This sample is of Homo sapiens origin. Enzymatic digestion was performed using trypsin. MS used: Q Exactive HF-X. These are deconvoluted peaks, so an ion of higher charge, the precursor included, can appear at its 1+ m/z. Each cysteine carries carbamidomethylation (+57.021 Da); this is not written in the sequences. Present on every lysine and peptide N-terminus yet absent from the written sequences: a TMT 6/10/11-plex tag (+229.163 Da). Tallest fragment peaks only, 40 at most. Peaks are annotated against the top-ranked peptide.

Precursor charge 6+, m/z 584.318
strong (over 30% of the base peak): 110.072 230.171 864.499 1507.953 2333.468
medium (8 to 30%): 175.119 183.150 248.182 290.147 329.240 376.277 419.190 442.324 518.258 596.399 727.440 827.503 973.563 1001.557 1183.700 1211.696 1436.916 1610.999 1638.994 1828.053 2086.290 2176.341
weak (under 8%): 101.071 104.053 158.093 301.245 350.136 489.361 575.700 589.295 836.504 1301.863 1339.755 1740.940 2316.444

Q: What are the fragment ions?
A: 175.12 is y1 | 290.15 is y2 | 419.19 is y3 | 518.26 is y4 | 589.30 is y5 | 329.24 is b1 | 442.32 is b2 | 596.40 is b4 | 727.44 is b5 | 864.50 is b6 | 1001.56 is b7 | 1211.70 is b9 | 1339.76 is b10 | 1828.05 is b12 | 158.09 is y1-NH3 | 301.25 is a1 | 836.50 is a6 | 973.56 is a7 | 1183.70 is a9 | 827.50 is int. PIQMK | 101.07 is imm Q | 104.05 is imm M | 110.07 is imm H | 230.17 is whole tag

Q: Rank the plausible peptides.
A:
#1 VLPGMHHPIQMKPADSEKNNAVEDR (99%)

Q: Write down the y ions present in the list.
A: y1, y2, y3, y4 and y5.

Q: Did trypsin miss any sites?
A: Cleavage did not occur after K18; the total is 1.

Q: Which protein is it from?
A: CUGBP Elav-like family member 1 (CELF1, Q92879), residues 84 to 108.

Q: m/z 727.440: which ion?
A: What appears at m/z 727.440 is b5, namely the first 5 residues (VLPGM), charge 1+.